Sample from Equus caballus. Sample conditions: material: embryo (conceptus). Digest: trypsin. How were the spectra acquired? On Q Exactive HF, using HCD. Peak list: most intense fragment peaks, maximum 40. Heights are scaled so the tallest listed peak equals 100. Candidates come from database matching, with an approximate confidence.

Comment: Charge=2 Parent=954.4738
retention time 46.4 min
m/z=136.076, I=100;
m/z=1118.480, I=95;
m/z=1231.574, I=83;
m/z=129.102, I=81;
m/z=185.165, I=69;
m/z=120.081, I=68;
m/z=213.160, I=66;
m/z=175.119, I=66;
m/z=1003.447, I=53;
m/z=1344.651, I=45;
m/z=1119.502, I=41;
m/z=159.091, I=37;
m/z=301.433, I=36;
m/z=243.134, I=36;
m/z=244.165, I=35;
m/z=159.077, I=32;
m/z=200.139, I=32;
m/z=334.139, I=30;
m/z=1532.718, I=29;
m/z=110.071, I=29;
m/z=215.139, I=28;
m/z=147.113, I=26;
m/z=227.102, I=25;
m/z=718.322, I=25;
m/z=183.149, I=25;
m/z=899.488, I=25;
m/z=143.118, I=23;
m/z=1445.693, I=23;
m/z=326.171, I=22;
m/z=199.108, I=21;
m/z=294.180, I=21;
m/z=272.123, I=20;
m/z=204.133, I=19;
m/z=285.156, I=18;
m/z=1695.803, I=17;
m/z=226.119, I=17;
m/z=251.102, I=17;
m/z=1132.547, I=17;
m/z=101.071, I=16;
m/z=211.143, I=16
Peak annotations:
m/z 101.071: immonium Q
m/z 136.076: immonium Y
m/z 159.091: immonium W
m/z 175.119: y1
m/z 185.165: a2
m/z 213.160: b2
m/z 215.139: TL internal
m/z 251.102: YS internal
m/z 718.322: y5
m/z 1003.447: y7
m/z 1118.480: y8
m/z 1231.574: y9
m/z 1344.651: y10
m/z 1445.693: y11
m/z 1532.718: y12
m/z 1695.803: y13
Plausible peptides: {"LVYSTLIDD(cam)LNQWDR": "medium"}